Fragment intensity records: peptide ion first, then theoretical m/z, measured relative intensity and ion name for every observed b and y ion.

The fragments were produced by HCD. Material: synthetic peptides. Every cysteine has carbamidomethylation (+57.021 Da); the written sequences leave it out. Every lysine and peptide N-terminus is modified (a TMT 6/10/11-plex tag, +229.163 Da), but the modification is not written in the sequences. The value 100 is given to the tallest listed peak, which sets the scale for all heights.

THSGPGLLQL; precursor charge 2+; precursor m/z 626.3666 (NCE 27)
```text
260.160: 18% y2
373.245: 8% y3
383.706: 12% b6^2+
440.248: 60% b7^2+
468.277: 7% b2
496.790: 66% b8^2+
555.309: 5% b3
560.819: 100% b9^2+
612.330: 9% b4
640.403: 4% y6
697.424: 2% y7
766.405: 3% b6
784.456: 1% y8
879.489: 14% b7
992.573: 21% b8
```

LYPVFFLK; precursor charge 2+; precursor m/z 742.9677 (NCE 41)
```text
343.254: 100% b1
376.276: 45% y1
489.360: 30% y2
506.318: 62% b2
603.370: 7% b3
636.428: 30% y3
702.439: 17% b4
783.497: 34% y4
849.507: 14% b5
882.565: 9% y5
979.618: 46% y6
996.576: 9% b6
1109.660: 3% b7
1142.681: 13% y7
```

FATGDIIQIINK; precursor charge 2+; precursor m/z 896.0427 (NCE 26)
```text
376.276: 32% y1
377.239: 40% b1
448.276: 34% b2
490.319: 58% y2
549.323: 28% b3
603.403: 53% y3
606.345: 7% b4
707.927: 3% y11^2+
716.487: 28% y4
721.372: 100% b5
834.456: 40% b6
844.545: 50% y5
947.540: 48% b7
957.629: 41% y6
1070.714: 78% y7
1075.599: 38% b8
1185.740: 7% y8
1188.683: 44% b9
1242.762: 25% y9
1301.767: 40% b10
1343.810: 29% y10
1414.847: 32% y11
1415.810: 25% b11
```

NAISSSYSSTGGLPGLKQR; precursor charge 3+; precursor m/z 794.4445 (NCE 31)
```text
175.119: 27% y1
303.178: 6% y2
330.721: 3% y3^2+
344.213: 29% b1
387.263: 9% y4^2+
415.250: 36% b2
464.301: 100% y6^2+
520.843: 13% y7^2+
528.334: 51% b3
549.353: 11% y8^2+
577.864: 17% y9^2+
615.366: 21% b4
628.388: 21% y10^2+
660.435: 4% y3
702.398: 20% b5
715.420: 20% y12^2+
789.430: 71% b6
796.952: 11% y13^2+
830.541: 7% y5
840.468: 13% y14^2+
883.984: 19% y15^2+
952.494: 27% b7
984.042: 41% y17^2+
1019.560: 34% y18^2+
1039.526: 26% b8
1040.078: 9% b17^2+
1104.107: 36% b18^2+
1126.558: 16% b9
1154.721: 31% y9
1227.605: 7% b10
1255.768: 13% y10
1284.627: 6% b11
1341.648: 41% b12
1429.832: 13% y12
1454.732: 24% b13
```

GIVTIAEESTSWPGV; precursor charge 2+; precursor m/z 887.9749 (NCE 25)
```text
272.160: 100% y3
458.240: 10% y4
499.344: 2% b3
600.392: 3% b4
713.476: 7% b5
784.513: 7% b6
913.556: 9% b7
1042.598: 7% b8
1129.630: 4% b9
1230.678: 5% b10
1317.710: 12% b11
1503.789: 6% b12
```